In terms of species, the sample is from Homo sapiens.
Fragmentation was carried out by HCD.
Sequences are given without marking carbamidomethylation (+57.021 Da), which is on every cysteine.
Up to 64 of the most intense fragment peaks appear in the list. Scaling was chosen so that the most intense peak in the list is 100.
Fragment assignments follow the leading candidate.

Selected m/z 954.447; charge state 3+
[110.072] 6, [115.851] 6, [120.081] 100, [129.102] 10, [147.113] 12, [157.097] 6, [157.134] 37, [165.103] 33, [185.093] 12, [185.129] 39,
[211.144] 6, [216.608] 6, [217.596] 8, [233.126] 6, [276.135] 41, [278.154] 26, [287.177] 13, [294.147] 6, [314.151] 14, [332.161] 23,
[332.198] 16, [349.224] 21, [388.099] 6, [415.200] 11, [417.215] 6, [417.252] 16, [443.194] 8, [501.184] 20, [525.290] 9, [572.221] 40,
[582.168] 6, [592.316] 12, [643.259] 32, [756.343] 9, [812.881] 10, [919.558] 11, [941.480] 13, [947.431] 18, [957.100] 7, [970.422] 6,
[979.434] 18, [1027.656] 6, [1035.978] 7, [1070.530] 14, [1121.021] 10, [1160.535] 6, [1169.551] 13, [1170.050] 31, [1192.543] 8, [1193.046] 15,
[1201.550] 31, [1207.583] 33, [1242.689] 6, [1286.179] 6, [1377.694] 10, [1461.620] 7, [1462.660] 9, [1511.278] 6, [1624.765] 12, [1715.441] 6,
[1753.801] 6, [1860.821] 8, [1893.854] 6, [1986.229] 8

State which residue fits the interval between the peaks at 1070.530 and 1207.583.
With a residue mass of 137.059, histidine (H) matches the gap of 137.053.

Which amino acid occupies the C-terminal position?
Lysine, symbol K.

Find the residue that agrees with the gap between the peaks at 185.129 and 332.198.
That is a gap of 147.069, so it matches phenylalanine (F) (residue mass 147.068).

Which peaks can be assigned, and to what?
120.081: Imm-F | 276.135: internal FQ | 185.129: b(2)+ | 157.134: a(2)+ | 1207.583: y(10)+ | 1170.050: y(21)-CH4SO++ M+1 | 1201.550: y(21)++ | 278.154: y(2)+ | 332.161: internal PSF | 979.434: y(17)++ | 947.431: y(17)-CH4SO++ | 332.198: b(3)+ | 1193.046: y(21)-NH3++ | 314.151: internal PSF-H2O | 1070.530: y(9)+ | 941.480: y(8)+ | 1169.551: y(21)-CH4SO++ | 185.093: internal PS | 1624.765: y(14)+ | 592.316: y(5)+ | 147.113: y(1)+ | 812.881: y(14)++ | 129.102: y(1)-H2O+ | 1377.694: y(12)+ | 1192.543: b(21)++ | 1035.978: y(18)++ | 157.097: internal PS-CO | 1753.801: y(15)+ | 110.072: Imm-H | 1893.854: y(17)-CH4SO+ | 970.422: y(17)-H2O++

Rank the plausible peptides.
ALFQPSFLGM[Oxidation]ESCGIHETTFNSIMK
Reliability: 0.99
Other contenders: none

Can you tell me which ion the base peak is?
You are looking at Imm-F at m/z 120.081, which corresponds to the immonium ion of phenylalanine.

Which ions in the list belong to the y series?
y1, y2, y5, y8, y9, y10, y12, y14, y15, y17, y18 and y21.

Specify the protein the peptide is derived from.
Actin, cytoplasmic 2 (ACTG1, P63261), residues 260 to 284; number of other genes with the same peptide: 1.